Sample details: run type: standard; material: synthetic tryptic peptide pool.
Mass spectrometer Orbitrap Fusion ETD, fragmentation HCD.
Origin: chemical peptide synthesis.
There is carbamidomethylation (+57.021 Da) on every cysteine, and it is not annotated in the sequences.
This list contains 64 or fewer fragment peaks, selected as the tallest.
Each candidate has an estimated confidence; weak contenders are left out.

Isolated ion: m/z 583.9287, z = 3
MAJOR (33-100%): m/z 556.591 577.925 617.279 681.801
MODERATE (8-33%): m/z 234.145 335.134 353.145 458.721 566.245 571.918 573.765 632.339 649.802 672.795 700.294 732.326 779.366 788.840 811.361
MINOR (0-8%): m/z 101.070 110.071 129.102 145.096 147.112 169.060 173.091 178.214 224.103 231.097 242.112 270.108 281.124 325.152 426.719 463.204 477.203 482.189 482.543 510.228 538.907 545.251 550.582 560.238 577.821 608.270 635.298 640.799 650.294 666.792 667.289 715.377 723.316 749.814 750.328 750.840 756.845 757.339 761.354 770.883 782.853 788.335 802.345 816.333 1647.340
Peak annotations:
- y1 +K, 147.11
- y2 +S, 234.15
- y6, 632.34
- y7 +M[Oxidation], 779.37
- y8^2 +H, 458.72
- y10^2 +TE, 573.77
- y11^2 +S, 617.28
- y12^2 +E, 681.80
- y13^2 +T, 732.33
- y14^2 +T, 782.85
- y15^2 +G, 811.36
- b15^2, 802.35
- y1-H2O, 129.10
- y7-CH4SO, 715.38
- y7-H2O, 761.35
- y8-CH4SO^2, 426.72
- y11-H2O^2, 608.27
- y12-CH4SO^2, 649.80
- y12-H2O^2, 672.80
- y13-H2O^2, 723.32
- y14-CH4SO^2, 750.84
- b2-NH3, 169.06
- b3-NH3, 270.11
- b8-H2O, 816.33
- b9-H2O^2, 477.20
- b13-H2O^2, 700.29
- b14-H2O^2, 749.81
- a1, 101.07
- prec-H2O^3, 577.93
- int(TE), 231.10
- Imm-H, 110.07
- y12-CH4SO^2 M+1, 650.29
- b14-H2O^2 M+1, 750.33
Sequence: QGTTESTEHM[Oxidation]GQNVSK (0.99)
Monoisotopic mass: 1748.7635 Da; Precursor mass error: +0.4 ppm; Bonds covered: 11 of 15; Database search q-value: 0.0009; Observed mass: 1748.764 Da; Stretches of unproven order: T7-E8, G11-V14